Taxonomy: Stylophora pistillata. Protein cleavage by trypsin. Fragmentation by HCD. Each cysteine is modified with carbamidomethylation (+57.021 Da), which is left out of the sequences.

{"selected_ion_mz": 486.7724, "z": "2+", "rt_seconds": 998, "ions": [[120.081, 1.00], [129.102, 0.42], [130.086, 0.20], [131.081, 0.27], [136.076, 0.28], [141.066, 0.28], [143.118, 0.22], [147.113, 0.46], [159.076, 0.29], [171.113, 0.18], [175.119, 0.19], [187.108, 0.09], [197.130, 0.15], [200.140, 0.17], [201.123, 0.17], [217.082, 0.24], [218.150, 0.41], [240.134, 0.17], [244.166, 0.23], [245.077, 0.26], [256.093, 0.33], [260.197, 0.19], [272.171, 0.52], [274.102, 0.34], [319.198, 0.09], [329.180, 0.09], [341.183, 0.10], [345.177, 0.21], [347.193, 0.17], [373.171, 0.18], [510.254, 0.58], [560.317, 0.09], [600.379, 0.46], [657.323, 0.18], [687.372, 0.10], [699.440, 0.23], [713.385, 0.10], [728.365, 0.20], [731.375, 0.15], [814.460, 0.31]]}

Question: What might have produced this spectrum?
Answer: GTDVIPAATK (0.98)

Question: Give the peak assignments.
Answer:
147.113 y1
129.102 y1-H2O
274.102 b3
256.093 b3-H2O
814.460 y8
159.076 b2
141.066 b2-H2O
131.081 a2
699.440 y7
345.177 a4
130.086 y1-NH3
373.171 b4
240.134 int. PAA
341.183 int. PAAT
319.198 y3